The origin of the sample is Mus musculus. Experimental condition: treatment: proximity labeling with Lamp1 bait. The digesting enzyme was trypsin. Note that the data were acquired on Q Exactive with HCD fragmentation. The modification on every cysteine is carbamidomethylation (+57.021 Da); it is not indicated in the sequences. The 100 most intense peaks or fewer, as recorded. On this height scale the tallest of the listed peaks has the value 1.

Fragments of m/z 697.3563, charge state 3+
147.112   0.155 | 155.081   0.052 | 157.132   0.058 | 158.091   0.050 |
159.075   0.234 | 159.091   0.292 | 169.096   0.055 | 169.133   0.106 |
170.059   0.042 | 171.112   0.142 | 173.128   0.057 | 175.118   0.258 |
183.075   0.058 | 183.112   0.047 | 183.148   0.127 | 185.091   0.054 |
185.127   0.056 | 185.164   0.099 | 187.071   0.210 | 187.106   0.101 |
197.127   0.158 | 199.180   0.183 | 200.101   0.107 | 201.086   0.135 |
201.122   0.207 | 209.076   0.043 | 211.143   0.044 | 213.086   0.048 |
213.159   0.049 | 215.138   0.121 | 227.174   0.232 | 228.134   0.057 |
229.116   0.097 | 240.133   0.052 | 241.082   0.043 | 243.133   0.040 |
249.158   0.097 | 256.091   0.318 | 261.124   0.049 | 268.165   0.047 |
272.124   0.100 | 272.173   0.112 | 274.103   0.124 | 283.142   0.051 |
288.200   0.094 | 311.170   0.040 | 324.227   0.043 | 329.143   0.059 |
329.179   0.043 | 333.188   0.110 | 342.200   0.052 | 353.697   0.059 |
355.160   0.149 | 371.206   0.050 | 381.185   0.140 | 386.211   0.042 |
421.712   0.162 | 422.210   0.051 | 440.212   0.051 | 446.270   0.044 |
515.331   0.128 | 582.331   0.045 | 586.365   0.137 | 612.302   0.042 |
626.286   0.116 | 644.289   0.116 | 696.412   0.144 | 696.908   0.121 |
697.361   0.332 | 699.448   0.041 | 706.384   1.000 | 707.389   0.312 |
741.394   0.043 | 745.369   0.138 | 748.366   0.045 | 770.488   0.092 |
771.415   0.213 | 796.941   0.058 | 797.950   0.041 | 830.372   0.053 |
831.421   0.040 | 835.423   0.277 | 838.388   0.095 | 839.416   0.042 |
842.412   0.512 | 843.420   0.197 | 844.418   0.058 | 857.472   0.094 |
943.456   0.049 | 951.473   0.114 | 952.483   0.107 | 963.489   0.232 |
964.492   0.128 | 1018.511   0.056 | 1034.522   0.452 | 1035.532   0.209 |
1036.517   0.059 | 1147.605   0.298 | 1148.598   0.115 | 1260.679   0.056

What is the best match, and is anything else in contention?
  DASVAEAWLIAQEPYLASR, 99%

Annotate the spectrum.
internal IA-CO = 157.132, y1-NH3 = 158.091, a2 = 159.075, immonium W = 159.091, internal SV-H2O = 169.096, internal VA = 171.112, y1 = 175.118, internal AE-H2O = 183.075, internal IA = 185.127, b2 = 187.071, internal SV = 187.106, internal LI-CO = 199.180, internal AQ = 200.101, internal AE = 201.086, internal LI = 227.174, b3-H2O = 256.091, internal PY = 261.124, internal AEA = 272.124, b3 = 274.103, internal AQE = 329.143, internal ASVA = 329.179, y3 = 333.188, y6²⁺ = 353.697, b4-H2O = 355.160, internal AWL = 371.206, y4 = 446.270, b7-H2O = 626.286, b7 = 644.289, y6 = 706.384, y6 isotope = 707.389, b8 = 830.372, y7 = 835.423, b9 = 943.456, y8 = 963.489, y8 isotope = 964.492, y9 = 1034.522, y9 isotope = 1035.532, y10 = 1147.605, y11 = 1260.679

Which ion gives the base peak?
The peak at m/z 706.384 is the ion y6, which here means the last 6 residues (PYLASR), charge 1+.

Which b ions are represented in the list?
b2, b3, b7, b8 and b9.

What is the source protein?
Spectrin beta chain, erythrocytic (Sptb, P15508), residues 2008 to 2026.

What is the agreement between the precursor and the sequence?
Error in ppm: -0.5 (calculated m/z 697.3566).